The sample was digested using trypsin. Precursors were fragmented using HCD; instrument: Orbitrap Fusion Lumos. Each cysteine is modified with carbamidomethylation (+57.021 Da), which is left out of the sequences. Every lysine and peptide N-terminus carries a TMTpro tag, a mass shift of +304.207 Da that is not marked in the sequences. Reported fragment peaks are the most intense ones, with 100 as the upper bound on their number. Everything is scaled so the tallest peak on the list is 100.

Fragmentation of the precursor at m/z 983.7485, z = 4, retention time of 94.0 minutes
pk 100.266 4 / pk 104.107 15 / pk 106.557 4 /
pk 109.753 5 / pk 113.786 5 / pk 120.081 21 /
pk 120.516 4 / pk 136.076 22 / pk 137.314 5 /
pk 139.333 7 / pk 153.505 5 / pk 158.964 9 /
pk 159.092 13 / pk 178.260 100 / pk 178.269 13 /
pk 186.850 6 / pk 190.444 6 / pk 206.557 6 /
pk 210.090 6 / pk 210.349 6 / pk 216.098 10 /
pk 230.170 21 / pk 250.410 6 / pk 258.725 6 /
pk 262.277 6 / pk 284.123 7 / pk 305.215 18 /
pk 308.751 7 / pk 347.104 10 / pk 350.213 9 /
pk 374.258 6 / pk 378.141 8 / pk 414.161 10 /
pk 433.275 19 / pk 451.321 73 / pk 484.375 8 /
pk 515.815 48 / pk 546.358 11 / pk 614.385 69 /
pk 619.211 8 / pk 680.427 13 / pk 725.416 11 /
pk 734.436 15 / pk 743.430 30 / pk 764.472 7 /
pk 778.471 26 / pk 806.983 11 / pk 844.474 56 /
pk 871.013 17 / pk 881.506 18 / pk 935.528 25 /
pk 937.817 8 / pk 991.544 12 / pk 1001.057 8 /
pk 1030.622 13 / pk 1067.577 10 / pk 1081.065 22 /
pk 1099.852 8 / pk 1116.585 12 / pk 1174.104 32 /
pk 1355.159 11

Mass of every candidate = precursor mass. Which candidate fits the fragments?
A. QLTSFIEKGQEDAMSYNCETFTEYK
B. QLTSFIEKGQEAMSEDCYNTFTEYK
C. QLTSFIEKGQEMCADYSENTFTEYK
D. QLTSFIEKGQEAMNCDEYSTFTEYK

Which one? C, QLTSFIEKGQEMCADYSENTFTEYK. Matches among the b and y ions: 13 for A, 13 for B, 17 for C and 13 for D.

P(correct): 99%
Peaks accounted for: 451.32 [y1], 614.39 [y2], 844.47 [y4], 1174.10 [b15^2], 743.43 [y3], 778.47 [b8^2], 935.53 [b11^2], 136.08 [imm. Y], 1081.07 [b13^2], 120.08 [imm. F], 433.28 [b1], 881.51 [b5], 305.22 [cleaved tag], 871.01 [b10^2], 734.44 [b4], 991.54 [y5], 1116.59 [b14^2], 1355.16 [b18-NH3^2], 546.36 [b2], 725.42 [y3-H2O], 806.98 [b9^2], 347.10 [internal-CAD], 216.10 [internal-NT], 1001.06 [b12^2]